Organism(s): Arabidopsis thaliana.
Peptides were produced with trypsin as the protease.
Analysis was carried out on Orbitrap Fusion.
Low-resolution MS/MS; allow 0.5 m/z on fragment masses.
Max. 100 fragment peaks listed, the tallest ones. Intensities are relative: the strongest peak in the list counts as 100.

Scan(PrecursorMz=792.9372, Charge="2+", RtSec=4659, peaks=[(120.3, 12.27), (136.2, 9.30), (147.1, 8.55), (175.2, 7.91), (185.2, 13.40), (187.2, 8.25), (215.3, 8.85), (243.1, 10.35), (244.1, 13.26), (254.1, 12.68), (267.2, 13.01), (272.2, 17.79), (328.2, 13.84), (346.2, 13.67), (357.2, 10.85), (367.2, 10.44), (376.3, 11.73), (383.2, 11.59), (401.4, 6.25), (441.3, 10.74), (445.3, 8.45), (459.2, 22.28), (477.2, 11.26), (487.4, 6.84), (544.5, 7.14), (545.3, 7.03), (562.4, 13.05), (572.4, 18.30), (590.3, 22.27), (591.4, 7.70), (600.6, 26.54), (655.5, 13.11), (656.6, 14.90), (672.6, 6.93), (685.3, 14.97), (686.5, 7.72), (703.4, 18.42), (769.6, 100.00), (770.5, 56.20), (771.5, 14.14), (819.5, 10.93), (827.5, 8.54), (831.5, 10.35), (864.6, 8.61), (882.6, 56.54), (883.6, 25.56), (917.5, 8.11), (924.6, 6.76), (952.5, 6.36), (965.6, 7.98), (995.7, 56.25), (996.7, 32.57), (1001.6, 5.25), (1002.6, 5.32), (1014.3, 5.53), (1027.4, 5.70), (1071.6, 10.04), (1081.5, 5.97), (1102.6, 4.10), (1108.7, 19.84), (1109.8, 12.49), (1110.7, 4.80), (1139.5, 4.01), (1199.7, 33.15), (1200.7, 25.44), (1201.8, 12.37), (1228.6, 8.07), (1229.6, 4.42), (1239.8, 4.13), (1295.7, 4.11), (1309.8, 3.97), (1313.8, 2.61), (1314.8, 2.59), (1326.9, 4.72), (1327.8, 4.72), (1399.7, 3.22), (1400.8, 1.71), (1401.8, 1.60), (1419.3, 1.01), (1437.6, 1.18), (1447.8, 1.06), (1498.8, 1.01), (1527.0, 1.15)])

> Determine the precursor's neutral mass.
1583.860 Da = 2 × (m/z − 1.00728).

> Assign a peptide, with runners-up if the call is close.
EESMIILPGQAVGLK (99%)

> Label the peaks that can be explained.
147.1 y1, 243.1 y2-NH3, 328.2 b3-H2O, 346.2 b3, 459.2 b4-H2O, 477.2 b4, 487.4 y5, 562.4 a5, 572.4 b5-H2O, 590.3 b5, 591.4 b5 isotope, 672.6 y7, 685.3 b6-H2O, 686.5 b6-H2O isotope, 703.4 b6, 769.6 y8, 770.5 y8 isotope, 864.6 y9-H2O, 882.6 y9, 883.6 y9 isotope, 952.5 b9-H2O, 995.7 y10, 996.7 y10 isotope, 1081.5 b10-NH3, 1108.7 y11, 1109.8 y11 isotope, 1239.8 y12, 1309.8 y13-NH3, 1326.9 y13, 1327.8 y13 isotope

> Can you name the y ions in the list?
y1, y5, y7, y8, y9, y10, y11, y12 and y13.

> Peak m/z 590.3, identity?
m/z 590.3 is assigned as b5, that is, the first 5 residues (EESMI), charge 1+.

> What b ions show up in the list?
b3, b4, b5 and b6.